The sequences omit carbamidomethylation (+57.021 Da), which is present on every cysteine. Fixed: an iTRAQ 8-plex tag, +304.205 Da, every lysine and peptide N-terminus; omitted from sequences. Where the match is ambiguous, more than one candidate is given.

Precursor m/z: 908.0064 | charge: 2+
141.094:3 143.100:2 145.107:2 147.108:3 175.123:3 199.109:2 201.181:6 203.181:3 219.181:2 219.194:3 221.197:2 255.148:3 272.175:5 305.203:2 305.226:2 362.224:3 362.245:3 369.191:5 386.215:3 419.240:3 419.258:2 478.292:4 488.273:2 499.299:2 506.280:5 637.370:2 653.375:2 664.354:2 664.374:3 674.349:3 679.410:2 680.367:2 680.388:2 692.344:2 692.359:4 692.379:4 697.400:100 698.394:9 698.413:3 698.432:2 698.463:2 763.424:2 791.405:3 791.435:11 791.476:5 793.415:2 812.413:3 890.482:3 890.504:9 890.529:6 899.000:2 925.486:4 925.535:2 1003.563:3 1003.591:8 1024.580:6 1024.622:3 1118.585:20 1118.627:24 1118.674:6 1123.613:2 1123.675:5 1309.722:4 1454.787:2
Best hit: GGSWVVIDPTINPR, 0.99
Calculated monoisotopic mass: 1813.9993 Da
Precursor error: -0.6 ppm
Bond coverage: 10 of 13
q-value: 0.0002
Protein match: Acetyl-CoA carboxylase 1 (ACACA, A0ABI8ACI9)
Position in protein: 2129-2142
Taxon: Felis catus
Fragment ions:
141.094 3 none
143.100 2 none
145.107 2 none
147.108 3 none
175.123 3 none
199.109 2 int. PT
201.181 6 none
203.181 3 none
219.181 2 none
219.194 3 none
221.197 2 none
255.148 3 y2-NH3
272.175 5 y2
305.203 2 none
305.226 2 none
362.224 3 none
362.245 3 none
369.191 5 y3-NH3
386.215 3 y3
419.240 3 none
419.258 2 b2
478.292 4 a3
488.273 2 b3-H2O
499.299 2 y4
506.280 5 b3
637.370 2 none
653.375 2 none
664.354 2 none
664.374 3 a4
674.349 3 b4-H2O
679.410 2 none
680.367 2 y6-NH3
680.388 2 none
692.344 2 none
692.359 4 b4
692.379 4 none
697.400 100 y6
698.394 9 none
698.413 3 none
698.432 2 none
698.463 2 none
763.424 2 none
791.405 3 none
791.435 11 b5
791.476 5 none
793.415 2 none
812.413 3 y7
890.482 3 none
890.504 9 b6
890.529 6 none
899.000 2 parent-H2O^2+
925.486 4 none
925.535 2 none
1003.563 3 none
1003.591 8 b7
1024.580 6 y9
1024.622 3 none
1118.585 20 none
1118.627 24 b8
1118.674 6 none
1123.613 2 none
1123.675 5 none
1309.722 4 y11
1454.787 2 none

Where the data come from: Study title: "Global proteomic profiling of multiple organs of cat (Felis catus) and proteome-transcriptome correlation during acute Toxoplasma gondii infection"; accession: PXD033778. The sample material stems from Felis catus. Recorded for this sample: time: 7 days post-infection. The digesting enzyme was trypsin. The mass spectrometer used for acquisition was TripleTOF 5600.